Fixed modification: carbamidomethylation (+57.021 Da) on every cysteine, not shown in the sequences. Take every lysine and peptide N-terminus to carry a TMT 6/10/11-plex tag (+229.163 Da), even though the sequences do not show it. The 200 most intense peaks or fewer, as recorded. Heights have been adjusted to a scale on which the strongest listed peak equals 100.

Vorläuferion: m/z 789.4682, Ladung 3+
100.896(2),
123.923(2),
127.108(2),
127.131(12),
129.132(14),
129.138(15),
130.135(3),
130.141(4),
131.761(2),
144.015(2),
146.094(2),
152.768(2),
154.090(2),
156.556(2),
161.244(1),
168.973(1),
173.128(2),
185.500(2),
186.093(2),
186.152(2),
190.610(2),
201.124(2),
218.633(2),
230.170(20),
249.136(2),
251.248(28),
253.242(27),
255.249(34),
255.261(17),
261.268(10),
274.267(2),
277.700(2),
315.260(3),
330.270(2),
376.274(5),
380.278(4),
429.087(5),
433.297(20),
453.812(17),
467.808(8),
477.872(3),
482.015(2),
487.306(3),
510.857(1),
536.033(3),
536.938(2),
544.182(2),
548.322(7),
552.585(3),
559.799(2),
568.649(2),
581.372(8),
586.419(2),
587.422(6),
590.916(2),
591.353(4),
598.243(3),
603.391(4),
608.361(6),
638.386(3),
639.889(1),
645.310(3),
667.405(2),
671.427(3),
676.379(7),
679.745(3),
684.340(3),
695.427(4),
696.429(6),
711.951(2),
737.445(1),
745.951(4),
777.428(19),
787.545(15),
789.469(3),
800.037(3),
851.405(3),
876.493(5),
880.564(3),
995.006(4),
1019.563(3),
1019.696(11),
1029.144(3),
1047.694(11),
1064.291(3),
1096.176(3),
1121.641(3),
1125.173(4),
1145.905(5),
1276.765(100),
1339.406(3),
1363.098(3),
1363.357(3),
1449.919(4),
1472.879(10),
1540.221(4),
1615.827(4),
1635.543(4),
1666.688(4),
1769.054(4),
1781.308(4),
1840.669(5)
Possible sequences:
#1 KLSFINDLTVTQDGK: almost certain, 99%
Mods: only the fixed ones
Molecular formula: C98[13C]12H183N22[15N]3O31
Monoisotopic mass: 2365.3825 Da
Precursor mass error: +0.1 ppm
Share of listed intensity explained: 49%
Bond coverage: 13 of 14
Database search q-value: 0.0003
Protein match: Adipocyte plasma membrane-associated protein (A0A3Q2DY95)
Protein positions: 182-196
Taxon: Cyprinodon variegatus
Neutral mass: 2365.383 Da
What each peak is:
127.13	reporter
129.13	reporter
129.14	reporter
130.14	reporter
130.14	reporter
230.17	whole tag
376.27	y1
433.30	y2
467.81	b4^2
548.32	y3
581.37	b6^2
587.42	b1
676.38	y4
695.43	b8^2
737.45	b9-NH3^2
745.95	b9^2
777.43	y5
787.55	b3
789.47	precursor^3
876.49	y6
1019.70	a5
1047.69	b5
1276.77	b7
1472.88	b9-H2O

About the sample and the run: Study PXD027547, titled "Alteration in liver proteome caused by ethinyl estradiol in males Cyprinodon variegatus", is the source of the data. The sample under study is from Cyprinodon variegatus. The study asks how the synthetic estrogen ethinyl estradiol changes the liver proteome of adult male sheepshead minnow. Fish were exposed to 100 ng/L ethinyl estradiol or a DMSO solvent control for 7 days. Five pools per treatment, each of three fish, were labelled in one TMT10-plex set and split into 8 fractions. Conditions of this sample: run type: fraction series; material: liver; sex: male; TMT mix: 5 ethinyl estradiol 100 ng/L pools and 5 solvent control (DMSO) pools; time: 7 days exposure. Proteins were proteolysed with trypsin. MS/MS acquired on LTQ Orbitrap Elite.